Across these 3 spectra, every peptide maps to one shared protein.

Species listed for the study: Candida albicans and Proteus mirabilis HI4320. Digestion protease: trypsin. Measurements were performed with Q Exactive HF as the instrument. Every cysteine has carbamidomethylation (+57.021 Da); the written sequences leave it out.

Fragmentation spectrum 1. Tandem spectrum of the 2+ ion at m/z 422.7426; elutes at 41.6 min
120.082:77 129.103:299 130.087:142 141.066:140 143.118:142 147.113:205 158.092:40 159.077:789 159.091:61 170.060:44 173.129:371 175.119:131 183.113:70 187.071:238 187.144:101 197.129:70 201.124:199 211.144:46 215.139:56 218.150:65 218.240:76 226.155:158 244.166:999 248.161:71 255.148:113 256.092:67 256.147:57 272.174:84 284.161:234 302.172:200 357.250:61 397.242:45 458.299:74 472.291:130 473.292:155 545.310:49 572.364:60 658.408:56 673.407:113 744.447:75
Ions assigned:
y1	147.113
y2	244.166
y3	357.250
y4	458.299
y6	658.408
b2	187.071
y1-H2O	129.103
y1-NH3	130.087
y2-H2O	226.155
b3-H2O	256.092
a2	159.077
internal-SI-CO	173.129
internal-SI-H2O	183.113
internal-IT-CO	187.144
internal-IT-H2O	197.129
internal-SI	201.124
internal-IP	211.144
internal-IT	215.139
internal-SIT-H2O	284.161
internal-SIT	302.172
ID: DASITIPK
Confidence: firm

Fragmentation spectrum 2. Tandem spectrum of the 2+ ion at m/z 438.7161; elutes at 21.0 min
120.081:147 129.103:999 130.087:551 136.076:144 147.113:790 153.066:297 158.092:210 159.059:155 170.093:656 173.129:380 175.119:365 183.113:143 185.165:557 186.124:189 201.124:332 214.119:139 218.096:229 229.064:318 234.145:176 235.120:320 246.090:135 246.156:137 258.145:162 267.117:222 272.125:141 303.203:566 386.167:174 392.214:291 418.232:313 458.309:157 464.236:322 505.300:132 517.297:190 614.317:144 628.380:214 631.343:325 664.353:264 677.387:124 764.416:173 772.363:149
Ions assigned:
y1	147.113
y3	303.203
y4	418.232
y5	517.297
y6	631.343
b2	246.090
y1-H2O	129.103
y1-NH3	130.087
y6-NH3	614.317
b2-NH3	229.064
a2	218.096
internal-VDG	272.125
internal-NVDG	386.167
ID: NMNVDGVK
Confidence: firm

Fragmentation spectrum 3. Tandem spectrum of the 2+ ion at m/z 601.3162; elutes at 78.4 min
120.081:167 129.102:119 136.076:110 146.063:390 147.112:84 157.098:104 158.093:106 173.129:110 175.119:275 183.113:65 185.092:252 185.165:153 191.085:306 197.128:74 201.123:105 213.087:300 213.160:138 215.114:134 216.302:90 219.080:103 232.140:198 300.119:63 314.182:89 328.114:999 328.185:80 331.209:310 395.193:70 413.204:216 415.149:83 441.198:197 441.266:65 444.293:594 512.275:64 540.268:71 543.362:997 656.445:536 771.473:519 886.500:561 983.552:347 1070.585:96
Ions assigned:
y1	175.119
y2	232.140
y3	331.209
y4	444.293
y5	543.362
y6	656.445
y7	771.473
y8	886.500
y9	983.552
y10	1070.585
b2	219.080
y1-NH3	158.093
y2-NH3	215.114
y3-NH3	314.182
a2	191.085
internal-VG-CO	129.102
internal-VG	157.098
internal-SP	185.092
internal-IV-CO	185.165
internal-PD	213.087
internal-IV	213.160
internal-SPD	300.119
internal-PDD	328.114
internal-DIV	328.185
internal-SPDD	415.149
internal-PDDI	441.198
internal-PDDIV	540.268
ID: MSPDDIVIVGR
Confidence: firm

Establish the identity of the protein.
serine-type D-Ala-D-Ala carboxypeptidase (dacC, B4ET08, Proteus mirabilis).

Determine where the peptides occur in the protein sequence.
MSPDDIVIVGR (85-95), NMNVDGVK (228-235), DASITIPK (317-324).

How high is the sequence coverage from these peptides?
In residues: 27 of 400, or 7%.